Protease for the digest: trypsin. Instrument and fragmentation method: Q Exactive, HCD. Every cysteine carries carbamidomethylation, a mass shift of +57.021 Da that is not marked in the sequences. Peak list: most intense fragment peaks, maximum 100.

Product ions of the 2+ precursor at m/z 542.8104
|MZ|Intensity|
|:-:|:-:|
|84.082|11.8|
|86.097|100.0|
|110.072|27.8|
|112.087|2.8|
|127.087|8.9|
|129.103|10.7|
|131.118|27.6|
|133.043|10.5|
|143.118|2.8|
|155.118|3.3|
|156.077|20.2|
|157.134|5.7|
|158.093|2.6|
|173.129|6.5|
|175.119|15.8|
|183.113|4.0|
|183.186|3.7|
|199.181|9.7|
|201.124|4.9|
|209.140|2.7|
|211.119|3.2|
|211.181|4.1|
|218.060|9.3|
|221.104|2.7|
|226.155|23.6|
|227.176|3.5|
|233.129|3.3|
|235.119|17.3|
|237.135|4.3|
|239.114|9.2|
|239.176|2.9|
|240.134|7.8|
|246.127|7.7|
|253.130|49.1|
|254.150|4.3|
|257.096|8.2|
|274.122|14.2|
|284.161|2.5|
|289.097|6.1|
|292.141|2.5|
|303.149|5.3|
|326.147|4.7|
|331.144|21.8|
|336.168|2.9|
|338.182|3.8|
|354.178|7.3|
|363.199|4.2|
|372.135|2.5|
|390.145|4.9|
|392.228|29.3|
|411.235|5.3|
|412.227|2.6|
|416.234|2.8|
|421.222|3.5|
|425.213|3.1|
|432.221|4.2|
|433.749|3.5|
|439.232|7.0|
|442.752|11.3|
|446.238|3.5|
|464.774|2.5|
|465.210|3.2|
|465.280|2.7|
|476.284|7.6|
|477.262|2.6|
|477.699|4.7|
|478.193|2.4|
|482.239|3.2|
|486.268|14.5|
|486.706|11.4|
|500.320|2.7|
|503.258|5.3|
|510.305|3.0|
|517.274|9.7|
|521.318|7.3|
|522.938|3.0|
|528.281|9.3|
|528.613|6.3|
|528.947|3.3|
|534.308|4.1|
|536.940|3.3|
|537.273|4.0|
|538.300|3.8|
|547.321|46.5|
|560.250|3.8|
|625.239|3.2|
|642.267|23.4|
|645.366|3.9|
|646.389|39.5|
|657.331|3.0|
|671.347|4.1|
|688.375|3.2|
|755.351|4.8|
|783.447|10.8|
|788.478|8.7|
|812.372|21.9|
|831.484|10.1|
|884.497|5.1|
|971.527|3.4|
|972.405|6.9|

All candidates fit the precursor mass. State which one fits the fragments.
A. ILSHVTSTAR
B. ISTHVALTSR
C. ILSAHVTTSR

Which one? B, ISTHVALTSR.

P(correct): 99%
Peak annotations: 175.12 [y1]; 363.20 [y3]; 476.28 [y4]; 547.32 [y5]; 646.39 [y6]; 783.45 [y7]; 392.23 [y7(2+)]; 884.50 [y8]; 442.75 [y8(2+)]; 971.53 [y9]; 486.27 [y9(2+)]; 201.12 [b2]; 439.23 [b4]; 538.30 [b5]; 158.09 [y1-NH3]; 433.75 [y8-H2O(2+)]; 477.26 [y9-H2O(2+)]; 183.11 [b2-H2O]; 284.16 [b3-H2O]; 421.22 [b4-H2O]; 173.13 [a2]; 411.24 [a4]; 510.31 [a5]; 326.15 [STH internal]; 338.18 [THV internal]; 425.21 [STHV internal]; 86.10 [immonium L/I]; 110.07 [immonium H]; 112.09 [immonium R-NH3]